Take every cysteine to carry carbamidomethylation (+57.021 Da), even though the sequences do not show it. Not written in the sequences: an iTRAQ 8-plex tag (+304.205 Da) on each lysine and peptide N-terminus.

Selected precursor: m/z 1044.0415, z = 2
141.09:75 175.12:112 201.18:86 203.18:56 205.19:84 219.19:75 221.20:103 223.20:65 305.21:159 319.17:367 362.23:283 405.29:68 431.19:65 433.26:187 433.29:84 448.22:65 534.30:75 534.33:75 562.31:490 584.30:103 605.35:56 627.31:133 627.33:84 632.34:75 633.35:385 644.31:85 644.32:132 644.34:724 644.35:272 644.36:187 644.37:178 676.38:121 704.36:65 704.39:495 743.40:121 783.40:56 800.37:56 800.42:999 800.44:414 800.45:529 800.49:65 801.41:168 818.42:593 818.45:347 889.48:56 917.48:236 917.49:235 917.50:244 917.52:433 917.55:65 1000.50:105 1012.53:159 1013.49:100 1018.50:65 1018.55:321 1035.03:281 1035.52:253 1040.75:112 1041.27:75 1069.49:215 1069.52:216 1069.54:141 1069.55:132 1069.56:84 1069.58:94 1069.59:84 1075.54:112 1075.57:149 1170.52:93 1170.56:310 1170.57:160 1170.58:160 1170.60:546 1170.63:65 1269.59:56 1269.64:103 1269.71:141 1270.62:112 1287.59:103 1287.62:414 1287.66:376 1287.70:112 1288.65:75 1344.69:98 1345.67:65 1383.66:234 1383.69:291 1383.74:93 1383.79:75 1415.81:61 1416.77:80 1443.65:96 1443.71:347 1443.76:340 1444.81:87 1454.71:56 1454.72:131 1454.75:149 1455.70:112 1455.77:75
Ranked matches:
1) GAEAANVTGPDGVPVEGSR, 0.99
Modified residues: only the fixed ones
Formula: C80[13C]7H143N26[15N]O32
Mass error: +4.2 ppm
Explained intensity: 46%
Backbone bonds with an ion: 15 of 18
Taxon: Felis catus
Peak labels: 175.12 y(1), 319.17 y(3), 448.22 y(4), 644.34 y(6), 743.40 y(7), 800.42 y(8), 1069.52 y(11), 1170.57 y(12), 1269.64 y(13), 1383.69 y(14), 1454.72 y(15), 362.23 b(1), 433.26 b(2), 562.31 b(3), 633.35 b(4), 704.39 b(5), 818.42 b(6), 917.50 b(7), 1018.55 b(8), 1075.57 b(9), 1287.66 b(11), 1344.69 b(12), 1443.76 b(13), 431.19 y(4)-NH3, 627.31 y(6)-NH3, 783.40 y(8)-NH3, 801.41 b(6)-NH3, 1270.62 b(11)-NH3, 534.33 a(3), 605.35 a(4), 1035.03 parent-H2O^2+, 1035.52 parent-NH3^2+

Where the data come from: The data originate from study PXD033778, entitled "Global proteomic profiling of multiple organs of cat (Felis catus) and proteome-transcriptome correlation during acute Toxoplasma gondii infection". Origin (species): Felis catus. The sample: time: 7 days post-infection. Protease: trypsin. Run on TripleTOF 5600.